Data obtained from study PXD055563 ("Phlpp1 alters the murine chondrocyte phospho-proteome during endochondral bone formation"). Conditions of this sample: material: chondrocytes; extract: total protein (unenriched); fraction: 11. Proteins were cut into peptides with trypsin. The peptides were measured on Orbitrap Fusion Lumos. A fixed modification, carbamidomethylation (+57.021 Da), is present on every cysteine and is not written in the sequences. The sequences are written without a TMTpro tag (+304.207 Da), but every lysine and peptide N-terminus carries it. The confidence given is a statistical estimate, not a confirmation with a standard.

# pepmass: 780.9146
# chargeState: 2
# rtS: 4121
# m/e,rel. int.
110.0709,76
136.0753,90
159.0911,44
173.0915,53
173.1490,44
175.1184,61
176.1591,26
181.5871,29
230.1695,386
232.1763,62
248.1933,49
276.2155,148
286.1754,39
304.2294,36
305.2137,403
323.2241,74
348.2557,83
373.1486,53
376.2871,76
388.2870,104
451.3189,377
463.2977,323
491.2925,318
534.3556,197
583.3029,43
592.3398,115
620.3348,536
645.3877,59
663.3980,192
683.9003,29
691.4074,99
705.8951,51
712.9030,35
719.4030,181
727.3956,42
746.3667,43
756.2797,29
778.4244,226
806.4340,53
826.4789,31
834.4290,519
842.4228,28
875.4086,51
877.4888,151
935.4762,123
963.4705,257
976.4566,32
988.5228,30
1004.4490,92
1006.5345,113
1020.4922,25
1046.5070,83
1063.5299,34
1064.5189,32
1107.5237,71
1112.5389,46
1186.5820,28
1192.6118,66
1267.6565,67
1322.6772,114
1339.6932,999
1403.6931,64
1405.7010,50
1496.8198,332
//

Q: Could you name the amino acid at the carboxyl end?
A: Lysine (K)

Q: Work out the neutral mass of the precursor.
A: Neutral mass = 2 × (m/z − 1.00728) = 1559.815 Da.

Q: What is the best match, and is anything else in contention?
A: WEVDEM(+15.99)K
P(correct): 99%
Alternative assignments: none

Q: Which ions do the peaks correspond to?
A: 159.0911: Imm-W; 305.2137: cleaved tag; 451.3189: y1; 463.2977: a1; 491.2925: b1; 534.3556: y2-CH4SO; 592.3398: a2; 620.3348: b2; 663.3980: y3-CH4SO; 691.4074: a3; 719.4030: b3; 727.3956: y3; 778.4244: y4-CH4SO; 806.4340: a4; 834.4290: b4; 842.4228: y4; 877.4888: y5-CH4SO; 935.4762: a5; 963.4705: b5; 1006.5345: y6-CH4SO; 1046.5070: b6-CH4SO

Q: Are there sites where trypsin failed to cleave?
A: There are none.